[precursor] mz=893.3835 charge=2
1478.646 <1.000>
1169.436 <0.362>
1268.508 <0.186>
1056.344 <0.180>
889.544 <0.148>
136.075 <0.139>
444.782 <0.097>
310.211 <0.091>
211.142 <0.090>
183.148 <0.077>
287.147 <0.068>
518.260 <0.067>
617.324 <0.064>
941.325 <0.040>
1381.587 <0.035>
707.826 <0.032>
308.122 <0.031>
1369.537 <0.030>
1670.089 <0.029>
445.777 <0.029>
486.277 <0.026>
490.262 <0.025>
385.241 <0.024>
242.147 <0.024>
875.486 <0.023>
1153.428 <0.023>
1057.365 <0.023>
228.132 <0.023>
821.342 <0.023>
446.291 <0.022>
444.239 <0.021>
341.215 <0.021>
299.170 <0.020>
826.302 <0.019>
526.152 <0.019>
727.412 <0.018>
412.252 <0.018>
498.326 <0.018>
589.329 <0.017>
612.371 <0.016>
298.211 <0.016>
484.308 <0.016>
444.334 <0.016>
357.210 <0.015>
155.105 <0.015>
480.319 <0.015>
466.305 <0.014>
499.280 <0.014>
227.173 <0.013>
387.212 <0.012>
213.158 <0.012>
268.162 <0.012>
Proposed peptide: SGYPLVIDDEEM[Oxidation]RMD
Estimated confidence: 0.65
Lower-ranked matches: SGYPLVIDDEEMRM[Oxidation]D (prob. 0.35)
These differ only in where the modification sits.
Source protein: FMRFamide-like neuropeptides 9 (flp-9, Q18502); Location: 76-90; Species: Caenorhabditis elegans; Measured neutral mass: 1784.752 Da
Assignments (first sequence): Y immonium 136.075; int(PL-CO) 183.148; int(PL) 211.142; int(LV) 213.158; b3 308.122; int(PLV) 310.211; a5 490.262; b5 518.260; a6 589.329; b6 617.324; y6 826.302; y7 941.325; y8 1056.344; y9 1169.436; y10 1268.508; y11 1381.587; y12 1478.646

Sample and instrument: The sample originates from Caenorhabditis elegans. Frozen worm pellets homogenized in 90:9:1 methanol/water/acetic acid, sonicated, delipidated with hexane, size-exclusion filtered (>700 Da) and C18 desalted; peptidomics on a Q Exactive. Conditions of this sample: material: whole worms (adult hermaphrodites); time: day 2 of adulthood; medium: liquid culture with E. coli OP50; extract: methanol/water/acetic acid peptide extract, delipidated, size-excluded, C18 desalted. No protease was used to prepare these peptides. The instrument in this experiment was Q Exactive.